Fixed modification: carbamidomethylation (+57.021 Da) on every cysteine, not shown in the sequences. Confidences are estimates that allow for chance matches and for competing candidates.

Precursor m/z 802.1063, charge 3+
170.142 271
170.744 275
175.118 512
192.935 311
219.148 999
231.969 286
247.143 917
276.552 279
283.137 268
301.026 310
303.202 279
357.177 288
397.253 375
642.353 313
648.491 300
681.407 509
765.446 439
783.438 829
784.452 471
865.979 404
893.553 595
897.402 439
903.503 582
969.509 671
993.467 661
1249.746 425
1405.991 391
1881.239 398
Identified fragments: 397.253 [y(3) +HIK] | 783.438 [y(7)] | 969.509 [y(8) +W] | 681.407 [b(6)] | 893.553 [b(8) +IV] | 1249.746 [b(11) +VQE] | 247.143 [b(4)-H2O++] | 357.177 [int. VQE]
Ranked matches:
1. EKRPAVIVVQEWWGLTDHIK	0.90
Mods: none | Chemical formula: C112H174N30O29 | Calculated mass: 2403.3063 Da | Mass error: -3.8 ppm | Matched intensity: 36% | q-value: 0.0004 | Protein: Dienelactone hydrolase-like enzyme (NITMOv2_1414, A0A0K2GA41) | Residues: 31-50 | Organism: Nitrospira moscoviensis | Stretches of unproven order: E1-V6, I7-V8, V9-E11, G14-D17, H18-K20

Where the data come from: Sample organism: Nitrospira moscoviensis. Digestion of the proteins employed trypsin. Instrument of acquisition: Q Exactive.